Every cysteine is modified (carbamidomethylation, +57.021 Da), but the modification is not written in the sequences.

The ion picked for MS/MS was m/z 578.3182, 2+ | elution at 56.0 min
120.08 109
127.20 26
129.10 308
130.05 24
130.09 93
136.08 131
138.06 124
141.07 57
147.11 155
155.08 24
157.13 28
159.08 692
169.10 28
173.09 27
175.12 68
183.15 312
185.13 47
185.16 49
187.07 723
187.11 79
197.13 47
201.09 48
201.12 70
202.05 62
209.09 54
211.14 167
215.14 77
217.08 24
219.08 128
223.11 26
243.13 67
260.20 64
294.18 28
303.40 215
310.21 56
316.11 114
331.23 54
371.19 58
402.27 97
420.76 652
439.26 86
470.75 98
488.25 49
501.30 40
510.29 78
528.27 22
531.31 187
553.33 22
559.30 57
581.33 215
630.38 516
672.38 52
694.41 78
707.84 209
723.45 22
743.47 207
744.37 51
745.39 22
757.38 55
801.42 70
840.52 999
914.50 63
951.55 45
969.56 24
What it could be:
1. DAEPIVEAALK 99%
Modified residues: none | Chemical formula: C51H86N12O18 | Share of listed intensity explained: 71% | Cleavages seen: 9 of 10 | Residues the ladder does not order: D1-A2
Annotation: y8 at 840.52; b2 at 187.07; a2 at 159.08; y8++ at 420.76; y6 at 630.38; internal PI-CO at 183.15; y1-H2O at 129.10; internal PIVEAA at 581.33; y7 at 743.47; y5 at 531.31; internal PI at 211.14; y1 at 147.11; b3 at 316.11; y4 at 402.27; y1-NH3 at 130.09; internal EPIV at 439.26; internal PIVEA at 510.29; y2 at 260.20; internal VEAA at 371.19; internal PIV at 310.21; y3 at 331.23; internal AE at 201.09; internal AL at 185.13; y9-H2O at 951.55; internal AL-CO at 157.13; internal AE-CO at 173.09; y9 at 969.56

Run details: The protein sample was treated with trypsin for digestion. Fragmentation method: HCD.